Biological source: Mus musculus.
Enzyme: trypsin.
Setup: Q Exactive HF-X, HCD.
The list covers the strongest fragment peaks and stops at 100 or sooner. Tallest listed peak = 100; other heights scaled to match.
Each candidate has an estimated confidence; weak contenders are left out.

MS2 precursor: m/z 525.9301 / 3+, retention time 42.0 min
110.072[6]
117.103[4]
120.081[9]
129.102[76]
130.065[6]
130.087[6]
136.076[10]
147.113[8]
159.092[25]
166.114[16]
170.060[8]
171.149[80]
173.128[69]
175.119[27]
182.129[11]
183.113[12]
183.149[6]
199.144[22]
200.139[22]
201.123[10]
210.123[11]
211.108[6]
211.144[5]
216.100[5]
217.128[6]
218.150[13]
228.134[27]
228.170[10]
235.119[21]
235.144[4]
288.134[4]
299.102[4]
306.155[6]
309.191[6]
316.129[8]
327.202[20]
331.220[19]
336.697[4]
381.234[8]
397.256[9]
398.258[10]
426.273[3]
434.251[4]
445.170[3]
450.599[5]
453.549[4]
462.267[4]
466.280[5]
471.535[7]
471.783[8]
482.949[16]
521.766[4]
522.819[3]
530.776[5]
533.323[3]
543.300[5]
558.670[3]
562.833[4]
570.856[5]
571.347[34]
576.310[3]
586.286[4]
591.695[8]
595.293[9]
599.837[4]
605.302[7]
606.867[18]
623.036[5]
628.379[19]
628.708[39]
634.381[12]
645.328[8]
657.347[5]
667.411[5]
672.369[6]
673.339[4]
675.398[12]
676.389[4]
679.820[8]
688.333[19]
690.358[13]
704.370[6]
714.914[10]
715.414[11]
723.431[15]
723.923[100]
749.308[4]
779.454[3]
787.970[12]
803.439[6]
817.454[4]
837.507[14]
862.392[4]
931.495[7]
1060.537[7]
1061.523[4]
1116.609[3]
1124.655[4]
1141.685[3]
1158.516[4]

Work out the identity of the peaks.
147.113 [y1], 218.150 [y2], 576.310 [y5], 690.358 [y6], 803.439 [y7], 931.495 [y8], 1060.537 [y9], 530.776 [y9²⁺], 595.293 [y10²⁺], 688.333 [y11²⁺], 201.123 [b2], 679.820 [b11²⁺], 129.102 [y1-H2O], 130.087 [y1-NH3], 200.139 [y2-H2O], 521.766 [y9-H2O²⁺], 586.286 [y10-H2O²⁺], 183.113 [b2-H2O], 173.128 [a2], 159.092 [immonium W]

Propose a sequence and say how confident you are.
{"SIWEEQINSRDAK": 0.99}

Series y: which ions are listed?
y1, y2, y5, y6, y7, y8, y9, y10 and y11.

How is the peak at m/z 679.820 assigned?
The signal at m/z 679.820 corresponds to b11²⁺, namely the first 11 residues (SIWEEQINSRD), charge 2+.

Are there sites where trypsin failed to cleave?
Total missed: 1 (after R10).